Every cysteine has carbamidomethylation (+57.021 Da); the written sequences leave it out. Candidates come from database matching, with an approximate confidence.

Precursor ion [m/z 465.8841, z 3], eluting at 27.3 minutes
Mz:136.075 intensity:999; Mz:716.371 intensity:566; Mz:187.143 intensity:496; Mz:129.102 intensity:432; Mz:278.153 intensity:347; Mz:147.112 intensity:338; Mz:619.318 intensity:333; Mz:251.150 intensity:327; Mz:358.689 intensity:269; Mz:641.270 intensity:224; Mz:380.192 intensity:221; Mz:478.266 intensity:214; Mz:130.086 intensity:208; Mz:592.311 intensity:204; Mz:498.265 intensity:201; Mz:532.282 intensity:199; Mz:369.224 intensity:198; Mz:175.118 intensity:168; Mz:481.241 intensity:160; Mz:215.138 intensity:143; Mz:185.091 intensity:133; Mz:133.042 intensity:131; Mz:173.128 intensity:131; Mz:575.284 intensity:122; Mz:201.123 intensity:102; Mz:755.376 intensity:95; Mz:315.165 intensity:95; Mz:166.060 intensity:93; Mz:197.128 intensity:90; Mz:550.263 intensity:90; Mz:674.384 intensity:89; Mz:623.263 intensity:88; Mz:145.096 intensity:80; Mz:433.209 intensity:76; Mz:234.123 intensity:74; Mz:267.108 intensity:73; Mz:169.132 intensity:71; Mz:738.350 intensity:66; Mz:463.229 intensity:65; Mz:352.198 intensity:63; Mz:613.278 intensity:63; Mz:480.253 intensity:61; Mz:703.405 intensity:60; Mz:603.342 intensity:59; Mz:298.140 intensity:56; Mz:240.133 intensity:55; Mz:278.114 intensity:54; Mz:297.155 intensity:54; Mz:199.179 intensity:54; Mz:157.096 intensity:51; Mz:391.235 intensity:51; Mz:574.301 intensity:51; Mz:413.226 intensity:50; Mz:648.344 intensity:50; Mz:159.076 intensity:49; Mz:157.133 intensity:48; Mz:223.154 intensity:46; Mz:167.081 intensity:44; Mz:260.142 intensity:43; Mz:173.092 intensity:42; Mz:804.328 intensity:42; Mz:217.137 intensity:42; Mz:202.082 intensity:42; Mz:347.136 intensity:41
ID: IHETCYNSIMK
Match confidence: 99%
Modified residues: only the fixed ones; Formula: C59H94N16O19S2; Theoretical neutral mass: 1394.6323 Da; Intensity explained: 55%; Cleavages seen: 9 of 10; Neutral mass: 1394.630 Da; Order not shown by the fragments: I1-H2
Peak identities:
| m/z | ion |
|---|---|
| 129.10 | y1-H2O |
| 130.09 | y1-NH3 |
| 133.04 | imm. C(cam) |
| 136.08 | imm. Y |
| 147.11 | y1 |
| 173.13 | int SI-CO |
| 201.12 | int SI |
| 202.08 | int NS |
| 223.15 | a2 |
| 251.15 | b2 |
| 260.14 | y2-H2O |
| 267.11 | int HE |
| 278.11 | int YN |
| 278.15 | y2 |
| 297.16 | int NSI-H2O |
| 315.17 | int NSI |
| 352.20 | a3 |
| 380.19 | b3 |
| 391.24 | y3 |
| 463.23 | b4-H2O |
| 478.27 | y4 |
| 481.24 | b4 |
| 574.30 | y5-H2O |
| 575.28 | y5-NH3 |
| 592.31 | y5 |
| 613.28 | a5 |
| 623.26 | b5-H2O |
| 641.27 | b5 |
| 738.35 | y6-NH3 |
| 755.38 | y6 |
| 804.33 | b6 |

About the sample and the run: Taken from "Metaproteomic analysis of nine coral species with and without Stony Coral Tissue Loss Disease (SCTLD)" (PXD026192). Recorded for this sample: organism: Dichocoenia stokesii; material: coral nubbin (tissue with skeleton). Enzyme used for proteolysis: trypsin. MS/MS acquired on Orbitrap Fusion Lumos.